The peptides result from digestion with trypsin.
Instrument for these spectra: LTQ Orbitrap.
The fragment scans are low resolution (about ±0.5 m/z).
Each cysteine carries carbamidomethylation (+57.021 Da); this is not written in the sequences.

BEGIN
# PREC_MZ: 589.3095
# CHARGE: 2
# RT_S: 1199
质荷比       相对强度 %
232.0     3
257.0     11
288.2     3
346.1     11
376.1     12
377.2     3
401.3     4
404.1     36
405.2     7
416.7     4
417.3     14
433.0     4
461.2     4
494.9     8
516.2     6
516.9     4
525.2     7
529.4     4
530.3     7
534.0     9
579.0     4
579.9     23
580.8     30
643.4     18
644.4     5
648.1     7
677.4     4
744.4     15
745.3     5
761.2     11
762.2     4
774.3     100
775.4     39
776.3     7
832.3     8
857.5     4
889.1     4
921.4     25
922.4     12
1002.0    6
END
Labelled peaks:
mz,ion
232.0,y2 +GR
346.1,y3 +N
530.3,y5 +LA
677.4,y6 +F
774.3,y7 +P
921.4,y8 +F
461.2,y8(2+)
525.2,y9(2+) +Q
257.0,b3 +AGQ
404.1,b4 +F
648.1,b6 +PF
761.2,b7 +L
832.3,b8 +A
744.4,b7-17
376.1,a4
405.2,b4 isotope
745.3,b7-17 isotope
762.2,b7 isotope
775.4,y7 isotope
922.4,y8 isotope
Assignment: AGQFPFLANGR
Match probability: 0.99
Monoisotopic mass: 1176.6040 Da
Mass error: +0.4 ppm
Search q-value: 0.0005